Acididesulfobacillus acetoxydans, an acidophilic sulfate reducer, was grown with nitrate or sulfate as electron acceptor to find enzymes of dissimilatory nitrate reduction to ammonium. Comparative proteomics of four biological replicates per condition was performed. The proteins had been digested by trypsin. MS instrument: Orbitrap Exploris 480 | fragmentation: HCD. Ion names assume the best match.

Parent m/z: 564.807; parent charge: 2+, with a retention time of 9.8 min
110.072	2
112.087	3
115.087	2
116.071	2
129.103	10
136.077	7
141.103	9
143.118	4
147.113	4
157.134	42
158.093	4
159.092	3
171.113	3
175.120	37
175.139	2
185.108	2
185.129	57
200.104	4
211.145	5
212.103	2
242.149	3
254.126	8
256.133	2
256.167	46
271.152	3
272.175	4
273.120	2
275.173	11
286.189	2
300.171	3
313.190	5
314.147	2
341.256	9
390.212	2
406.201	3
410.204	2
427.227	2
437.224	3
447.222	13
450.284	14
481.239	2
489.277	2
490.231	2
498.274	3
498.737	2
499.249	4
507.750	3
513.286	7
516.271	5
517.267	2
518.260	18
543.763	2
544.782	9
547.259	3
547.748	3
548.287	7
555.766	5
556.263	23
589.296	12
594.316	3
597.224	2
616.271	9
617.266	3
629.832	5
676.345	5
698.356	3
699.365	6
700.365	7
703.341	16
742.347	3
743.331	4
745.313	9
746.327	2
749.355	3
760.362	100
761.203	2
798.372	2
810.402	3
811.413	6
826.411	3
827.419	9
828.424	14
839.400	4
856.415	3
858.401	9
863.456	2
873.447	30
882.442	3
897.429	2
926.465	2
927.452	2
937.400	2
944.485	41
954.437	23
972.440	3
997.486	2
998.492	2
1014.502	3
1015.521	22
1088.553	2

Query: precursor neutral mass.
With 1.00728 as the proton mass, (m/z − 1.00728) × 2 = 1127.599 Da.

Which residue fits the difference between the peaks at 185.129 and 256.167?
The spacing of 71.038 matches alanine (A), whose residue mass is 71.037.

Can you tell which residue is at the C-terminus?
It is lysine (K).

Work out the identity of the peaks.
y9 at 760.362; b2 at 185.129; b3 at 256.167; a2 at 157.134; y11 at 944.485; y10 at 873.447; y12 at 1015.521; y6 at 518.260; y8 at 703.341; y5 at 447.222; y7 at 589.296; y3 at 275.173; y1-H2O at 129.103; internal-AAIG at 313.190; internal-IG-CO at 143.118; internal-AAG at 200.104; y9-NH3 at 743.331; y1 at 147.113; y10^2 at 437.224; internal-IG at 171.113; internal-AIG at 242.149; y10-NH3 at 856.415; y9-H2O at 742.347; internal-GNAA at 314.147; y11-NH3 at 927.452; y11-H2O at 926.465; y12-NH3 at 998.492

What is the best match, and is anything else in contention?
* IAAIGNAAGDGAK, 0.99
Further peaks fit a co-eluting peptide: NRIEYYDR (2+), giving y1 at 175.120; b2 at 271.152; y4 at 616.271; b5 at 676.345; y6 at 858.401; b7 at 954.437; y7 at 1014.502